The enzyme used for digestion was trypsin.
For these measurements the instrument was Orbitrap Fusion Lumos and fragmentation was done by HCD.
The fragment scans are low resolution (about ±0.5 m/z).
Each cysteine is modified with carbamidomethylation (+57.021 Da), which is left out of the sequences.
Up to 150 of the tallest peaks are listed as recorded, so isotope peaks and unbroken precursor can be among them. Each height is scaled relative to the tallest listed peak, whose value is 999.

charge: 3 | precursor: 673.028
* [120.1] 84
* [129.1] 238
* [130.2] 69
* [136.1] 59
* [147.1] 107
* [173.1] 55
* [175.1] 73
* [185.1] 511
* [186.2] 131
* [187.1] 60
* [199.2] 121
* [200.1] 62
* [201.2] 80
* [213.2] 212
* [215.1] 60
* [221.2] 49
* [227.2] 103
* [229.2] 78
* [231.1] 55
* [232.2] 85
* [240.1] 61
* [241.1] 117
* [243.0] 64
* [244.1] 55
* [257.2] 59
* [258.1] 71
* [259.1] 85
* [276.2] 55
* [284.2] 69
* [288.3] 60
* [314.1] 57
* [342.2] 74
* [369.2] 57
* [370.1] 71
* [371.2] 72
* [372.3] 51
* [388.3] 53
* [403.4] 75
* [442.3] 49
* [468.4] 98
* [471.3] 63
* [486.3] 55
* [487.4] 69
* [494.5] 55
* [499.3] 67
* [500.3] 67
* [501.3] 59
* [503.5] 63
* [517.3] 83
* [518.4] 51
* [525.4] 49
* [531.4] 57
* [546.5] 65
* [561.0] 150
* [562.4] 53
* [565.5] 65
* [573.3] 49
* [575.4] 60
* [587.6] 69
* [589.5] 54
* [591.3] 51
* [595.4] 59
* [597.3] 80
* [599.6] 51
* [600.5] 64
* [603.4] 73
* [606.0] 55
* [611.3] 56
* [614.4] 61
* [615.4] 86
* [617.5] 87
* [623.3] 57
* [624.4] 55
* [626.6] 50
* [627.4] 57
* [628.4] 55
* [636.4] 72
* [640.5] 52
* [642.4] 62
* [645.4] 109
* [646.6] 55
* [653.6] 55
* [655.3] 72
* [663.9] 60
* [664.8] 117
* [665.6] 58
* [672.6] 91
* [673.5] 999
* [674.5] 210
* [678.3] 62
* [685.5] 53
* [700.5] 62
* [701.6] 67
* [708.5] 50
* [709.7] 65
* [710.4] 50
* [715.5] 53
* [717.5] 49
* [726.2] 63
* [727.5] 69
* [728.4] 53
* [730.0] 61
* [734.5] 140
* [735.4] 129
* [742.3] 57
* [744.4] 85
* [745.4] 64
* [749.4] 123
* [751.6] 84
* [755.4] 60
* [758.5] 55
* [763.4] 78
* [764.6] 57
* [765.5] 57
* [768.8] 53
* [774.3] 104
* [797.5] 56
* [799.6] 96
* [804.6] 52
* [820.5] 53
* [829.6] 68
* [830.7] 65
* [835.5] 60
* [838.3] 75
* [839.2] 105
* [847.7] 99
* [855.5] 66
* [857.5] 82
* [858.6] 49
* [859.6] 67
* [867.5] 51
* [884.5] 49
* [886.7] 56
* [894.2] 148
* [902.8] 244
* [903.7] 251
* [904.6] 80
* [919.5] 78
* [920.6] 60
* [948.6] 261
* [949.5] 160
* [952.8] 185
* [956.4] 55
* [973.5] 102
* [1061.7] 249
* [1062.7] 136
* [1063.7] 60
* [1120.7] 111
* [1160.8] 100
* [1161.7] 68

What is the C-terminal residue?
Lysine, K.

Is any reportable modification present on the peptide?
No modifications to list.

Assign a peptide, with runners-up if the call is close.
IVEEEEQVITLSEDKKK 99%

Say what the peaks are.
y1 147.1, y3 403.4, y6 734.5, y8 948.6, y9 1061.7, y9^2+ 531.4, y10 1160.8, y12^2+ 709.7, y15^2+ 902.8, y16^2+ 952.8, b2 213.2, b3 342.2, b4 471.3, b8 956.4, b11^2+ 642.4, y1-18 129.1, y4-18 500.3, y6-17 717.5, a2 185.1, y8 13C 949.5, y9 13C 1062.7, y10 13C 1161.7

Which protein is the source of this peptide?
Uncharacterized protein (A0A913XA20), residues 927 to 943.

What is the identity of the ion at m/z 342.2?
The ion b3 accounts for m/z 342.2: the first 3 residues (IVE), charge 1+.

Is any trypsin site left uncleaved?
Missed cleavages: 2; C-terminal to K15 and K16.

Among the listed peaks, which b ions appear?
b2, b3, b4, b8 and b11.